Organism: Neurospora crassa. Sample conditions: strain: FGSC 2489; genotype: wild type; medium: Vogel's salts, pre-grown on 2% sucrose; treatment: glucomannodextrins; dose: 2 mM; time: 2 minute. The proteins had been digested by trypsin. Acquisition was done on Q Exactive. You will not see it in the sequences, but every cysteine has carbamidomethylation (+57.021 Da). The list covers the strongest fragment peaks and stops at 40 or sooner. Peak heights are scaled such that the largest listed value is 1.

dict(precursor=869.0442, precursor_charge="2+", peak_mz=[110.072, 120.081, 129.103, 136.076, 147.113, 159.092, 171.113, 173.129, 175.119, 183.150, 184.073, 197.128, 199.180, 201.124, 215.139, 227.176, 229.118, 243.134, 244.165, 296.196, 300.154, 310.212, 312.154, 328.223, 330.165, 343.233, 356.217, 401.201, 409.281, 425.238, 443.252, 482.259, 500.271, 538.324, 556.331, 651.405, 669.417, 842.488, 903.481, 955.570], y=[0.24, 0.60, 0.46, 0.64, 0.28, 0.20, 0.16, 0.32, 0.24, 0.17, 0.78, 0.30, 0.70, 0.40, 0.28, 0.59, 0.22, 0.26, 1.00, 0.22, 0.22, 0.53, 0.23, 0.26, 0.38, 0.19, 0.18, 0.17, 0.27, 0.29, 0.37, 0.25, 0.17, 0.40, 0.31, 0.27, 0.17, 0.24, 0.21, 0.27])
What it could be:
1) LLTVEILISIAEVVPK | near certain
PTMs: none
Cleavages seen: 9 of 15
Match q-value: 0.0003
Protein's organism: Neurospora crassa
Order not shown by the fragments: V4-E5, S9-V13
Explained peaks:
ion	m/z
y1	147.113
y2	244.165
y3	343.233
y8	842.488
y9	955.570
b2	227.176
b3	328.223
b5	556.331
b6	669.417
y1-H2O	129.103
b3-H2O	310.212
b4-H2O	409.281
b5-H2O	538.324
b6-H2O	651.405
a2	199.180
int TV-CO	173.129
int VP	197.128
int TV	201.124
int LT	215.139
int VE	229.118
int EI	243.134
int VVP	296.196
int AEV	300.154
int TVE-H2O	312.154
int TVE	330.165
int EIL	356.217
int SIAE	401.201
int EVVP	425.238
int LTVE	443.252